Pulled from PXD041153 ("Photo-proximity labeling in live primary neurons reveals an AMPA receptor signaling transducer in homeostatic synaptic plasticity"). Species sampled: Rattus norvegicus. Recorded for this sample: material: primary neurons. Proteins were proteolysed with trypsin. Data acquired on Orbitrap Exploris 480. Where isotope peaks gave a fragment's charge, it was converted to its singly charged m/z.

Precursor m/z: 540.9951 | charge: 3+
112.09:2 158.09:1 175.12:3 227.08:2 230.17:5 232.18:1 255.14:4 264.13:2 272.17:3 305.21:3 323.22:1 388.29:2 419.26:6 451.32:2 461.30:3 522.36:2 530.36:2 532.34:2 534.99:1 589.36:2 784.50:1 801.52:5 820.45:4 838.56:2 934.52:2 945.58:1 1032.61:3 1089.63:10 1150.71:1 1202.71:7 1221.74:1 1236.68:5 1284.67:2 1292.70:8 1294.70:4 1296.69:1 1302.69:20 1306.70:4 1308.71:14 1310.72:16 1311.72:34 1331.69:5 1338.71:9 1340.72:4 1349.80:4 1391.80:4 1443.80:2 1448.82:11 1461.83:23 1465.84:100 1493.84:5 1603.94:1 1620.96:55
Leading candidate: (+304.21)-NLGSGSPK(+304.21)PR
Reliability: fairly confident
Next best: none close
Molecular formula: C58[13C]14H123N17[15N]4O20 | Calculated monoisotopic mass: 1619.9604 Da | Precursor error: +1.9 ppm | Bonds covered: 7 of 9 | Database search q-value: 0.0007 | From protein: Dihydropyrimidinase-related protein 2 (Dpysl2, A0A8I6ANE0) | Residues: 22-31 | Order not fixed by the main ion series: G5-S6, P7-K8
Ions assigned:
112.09: imm. R-NH3
158.09: y1-NH3
175.12: y1
255.14: y2-NH3
272.17: y2
305.21: tag ion
419.26: b1
532.34: b2
534.99: precursor-H2O^3
589.36: b3
784.50: y4-NH3
801.52: y4
820.45: b6
945.58: y6
1032.61: y7
1089.63: y8
1202.71: y9
1349.80: b8
1620.96: precursor